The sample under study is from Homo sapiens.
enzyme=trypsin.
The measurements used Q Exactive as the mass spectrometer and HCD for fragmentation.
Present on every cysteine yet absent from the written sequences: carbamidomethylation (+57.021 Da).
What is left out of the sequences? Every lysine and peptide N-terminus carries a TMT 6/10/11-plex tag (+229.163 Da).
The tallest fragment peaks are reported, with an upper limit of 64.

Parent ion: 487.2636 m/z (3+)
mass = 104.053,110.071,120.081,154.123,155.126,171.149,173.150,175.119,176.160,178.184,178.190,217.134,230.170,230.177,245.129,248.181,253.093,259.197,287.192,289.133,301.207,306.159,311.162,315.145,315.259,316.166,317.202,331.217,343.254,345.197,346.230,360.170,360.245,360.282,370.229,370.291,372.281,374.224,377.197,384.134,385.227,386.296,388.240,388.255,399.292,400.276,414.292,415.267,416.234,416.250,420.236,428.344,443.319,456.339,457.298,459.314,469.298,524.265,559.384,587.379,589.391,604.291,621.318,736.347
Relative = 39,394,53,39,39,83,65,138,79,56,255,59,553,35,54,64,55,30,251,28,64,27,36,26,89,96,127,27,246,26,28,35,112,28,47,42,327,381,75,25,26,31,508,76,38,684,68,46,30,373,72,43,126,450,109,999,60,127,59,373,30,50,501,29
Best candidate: IIMHDPFAMR (prob. 0.99)
Molecular formula: C63[13C]4H107N16[15N]O15S2 | Bond coverage: 9 of 9 | Residues the ladder does not order: none
Annotation:
m/z 104.053: immonium M
m/z 110.071: immonium H
m/z 120.081: immonium F
m/z 175.119: y1
m/z 230.170: cleaved tag
m/z 289.133: y2-NH3
m/z 306.159: y2
m/z 311.162: y5++
m/z 315.259: a1
m/z 316.166: internal PFA
m/z 343.254: b1
m/z 360.170: y3-NH3
m/z 377.197: y3
m/z 384.134: internal MHD
m/z 420.236: b5++
m/z 428.344: a2
m/z 456.339: b2
m/z 524.265: y4
m/z 559.384: a3
m/z 587.379: b3
m/z 604.291: y5-NH3
m/z 621.318: y5
m/z 736.347: y6